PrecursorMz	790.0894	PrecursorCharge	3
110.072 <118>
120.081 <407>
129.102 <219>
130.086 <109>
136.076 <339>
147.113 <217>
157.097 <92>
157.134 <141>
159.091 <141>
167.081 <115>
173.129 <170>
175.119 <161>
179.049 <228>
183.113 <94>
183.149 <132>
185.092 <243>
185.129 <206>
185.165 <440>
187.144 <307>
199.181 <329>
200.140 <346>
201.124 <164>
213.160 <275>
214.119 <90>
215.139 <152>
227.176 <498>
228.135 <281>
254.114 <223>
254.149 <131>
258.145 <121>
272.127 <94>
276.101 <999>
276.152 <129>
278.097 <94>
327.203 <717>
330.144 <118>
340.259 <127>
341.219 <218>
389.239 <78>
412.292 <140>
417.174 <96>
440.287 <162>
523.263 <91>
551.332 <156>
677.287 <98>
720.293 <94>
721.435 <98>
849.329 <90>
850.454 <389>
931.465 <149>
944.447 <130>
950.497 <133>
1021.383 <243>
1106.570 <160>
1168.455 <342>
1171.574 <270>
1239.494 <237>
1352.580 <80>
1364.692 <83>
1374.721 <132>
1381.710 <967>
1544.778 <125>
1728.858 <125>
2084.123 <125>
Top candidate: LVNLISPSYPLGGLHW[+31.9898]EAIEK
P(correct): 0.85
Other candidates: -
Theoretical neutral mass: 2367.2474 Da | Error: -0.5 ppm | Share of listed intensity explained: 38% | Bond coverage: 10 of 20 | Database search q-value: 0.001 | Order not fixed by the main ion series: L1-V2, I5-S6, P7-S8, P10-L11, G12-L14, H15-A18, I19-E20
Peaks accounted for: 147.113 y1 | 389.239 y3 | 944.447 y7 | 1171.574 y10 | 1381.710 y12 | 1544.778 y13 | 1728.858 y15 | 213.160 b2 | 327.203 b3 | 440.287 b4 | 129.102 y1-H2O | 130.086 y1-NH3 | 258.145 y2-H2O | 1364.692 y12-NH3 | 185.165 a2 | 412.292 a4 | 228.135 LGG internal | 341.219 NLI internal | 110.072 imm. H | 136.076 imm. Y | 159.091 imm. W

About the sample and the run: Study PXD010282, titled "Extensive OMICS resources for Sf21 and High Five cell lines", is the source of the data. Species listed for the study: Spodoptera frugiperda and Trichoplusia ni. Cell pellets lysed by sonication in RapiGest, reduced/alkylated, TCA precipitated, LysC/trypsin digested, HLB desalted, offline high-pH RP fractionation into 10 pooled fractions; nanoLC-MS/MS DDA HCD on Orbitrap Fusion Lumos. The protein sample was treated with trypsin for digestion. Where isotope peaks gave a fragment's charge, it was converted to its singly charged m/z.